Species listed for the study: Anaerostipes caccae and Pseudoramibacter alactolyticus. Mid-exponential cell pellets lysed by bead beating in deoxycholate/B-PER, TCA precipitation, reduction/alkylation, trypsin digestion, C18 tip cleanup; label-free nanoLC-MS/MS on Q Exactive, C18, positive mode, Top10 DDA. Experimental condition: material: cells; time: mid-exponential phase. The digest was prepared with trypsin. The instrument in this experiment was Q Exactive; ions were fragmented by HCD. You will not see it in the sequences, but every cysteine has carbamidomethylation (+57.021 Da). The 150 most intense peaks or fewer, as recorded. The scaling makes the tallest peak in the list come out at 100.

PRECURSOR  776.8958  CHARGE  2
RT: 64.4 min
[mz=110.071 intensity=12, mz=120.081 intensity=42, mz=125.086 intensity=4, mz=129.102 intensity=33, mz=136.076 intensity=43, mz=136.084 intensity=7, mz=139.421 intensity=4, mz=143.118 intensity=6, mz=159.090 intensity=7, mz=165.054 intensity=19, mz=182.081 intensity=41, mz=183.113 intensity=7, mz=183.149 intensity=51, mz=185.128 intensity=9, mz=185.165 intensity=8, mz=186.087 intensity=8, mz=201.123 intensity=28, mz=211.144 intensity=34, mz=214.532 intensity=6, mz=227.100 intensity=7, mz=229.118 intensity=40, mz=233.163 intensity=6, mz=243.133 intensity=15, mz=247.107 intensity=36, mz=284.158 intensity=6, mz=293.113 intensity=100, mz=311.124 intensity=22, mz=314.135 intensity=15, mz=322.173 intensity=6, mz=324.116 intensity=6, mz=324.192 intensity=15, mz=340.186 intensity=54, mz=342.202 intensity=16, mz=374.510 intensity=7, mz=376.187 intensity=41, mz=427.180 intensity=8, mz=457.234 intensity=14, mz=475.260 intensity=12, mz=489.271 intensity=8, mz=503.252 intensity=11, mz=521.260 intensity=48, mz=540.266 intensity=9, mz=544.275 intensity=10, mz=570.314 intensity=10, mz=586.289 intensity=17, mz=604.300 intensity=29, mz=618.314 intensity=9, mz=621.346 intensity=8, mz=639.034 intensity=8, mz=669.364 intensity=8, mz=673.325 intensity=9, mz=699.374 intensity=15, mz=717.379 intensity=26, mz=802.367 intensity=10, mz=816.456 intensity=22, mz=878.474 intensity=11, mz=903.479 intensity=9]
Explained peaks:
182.081 y1 +Y
311.124 y2 +E
521.260 y4 +PI
229.118 b2 +EV
342.202 b3 +I
489.271 b4 +F
604.300 b5 +D
717.379 b6 +L
816.456 b7 +V
903.479 b8 +S
293.113 y2-18
503.252 y4-18
324.192 b3-18
586.289 b5-18
699.374 b6-18
201.123 a2
183.149 internal PI-28
211.144 internal PI
243.133 internal IE
314.135 internal SEP
340.186 internal EPI
376.187 internal IFD
120.081 immonium F
136.076 immonium Y
ID: EVIFDLVSEPIEY (0.99)
Mods: none
Chemical formula: C73H109N13O24
Precursor error: +4.0 ppm
Share of listed intensity explained: 69%
Backbone bonds with an ion: 10 of 12